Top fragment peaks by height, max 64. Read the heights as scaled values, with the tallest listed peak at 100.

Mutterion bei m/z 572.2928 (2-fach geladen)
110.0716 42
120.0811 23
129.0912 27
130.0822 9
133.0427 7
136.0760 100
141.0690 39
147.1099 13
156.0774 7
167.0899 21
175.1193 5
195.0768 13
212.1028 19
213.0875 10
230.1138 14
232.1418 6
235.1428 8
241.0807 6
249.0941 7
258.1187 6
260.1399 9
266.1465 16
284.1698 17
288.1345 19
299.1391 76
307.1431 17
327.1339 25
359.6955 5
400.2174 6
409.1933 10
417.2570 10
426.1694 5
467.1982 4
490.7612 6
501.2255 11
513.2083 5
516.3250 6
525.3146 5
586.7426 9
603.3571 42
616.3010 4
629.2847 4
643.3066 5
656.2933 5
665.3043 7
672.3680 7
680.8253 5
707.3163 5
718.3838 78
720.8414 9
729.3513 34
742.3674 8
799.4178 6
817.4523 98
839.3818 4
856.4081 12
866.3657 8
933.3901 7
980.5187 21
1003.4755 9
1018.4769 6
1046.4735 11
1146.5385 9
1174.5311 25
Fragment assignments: 175.1193 [y1+ +R] | 232.1418 [y2+ +G] | 417.2570 [y3+ +K[+57.0215]] | 516.3250 [y4+ +V] | 603.3571 [y5+ +S] | 718.3838 [y6+ +D] | 359.6955 [y6++] | 817.4523 [y7+ +V] | 980.5187 [y8+ +Y] | 490.7612 [y8++] | 327.1339 [b2+ +YY] | 299.1391 [a2+] | 136.0760 [immonium Y]
Leading candidate: YYVDSVK[+57.0215]GR
Probability correct: 90%
Formula: C51H78N14O16 | Monoisotopic mass: 1142.5720 Da | Precursor error: -0.9 ppm | Bond coverage: 8 of 8 | Organism: Homo sapiens | Precursor neutral mass: 1142.571 Da | Order not shown by the fragments: none

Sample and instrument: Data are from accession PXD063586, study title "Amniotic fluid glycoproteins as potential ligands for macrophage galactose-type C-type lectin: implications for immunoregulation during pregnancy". Organism of origin: Homo sapiens. Recorded for this sample: material: amniotic fluid. Digested with trypsin. What were the spectra measured on? Orbitrap Exploris 480.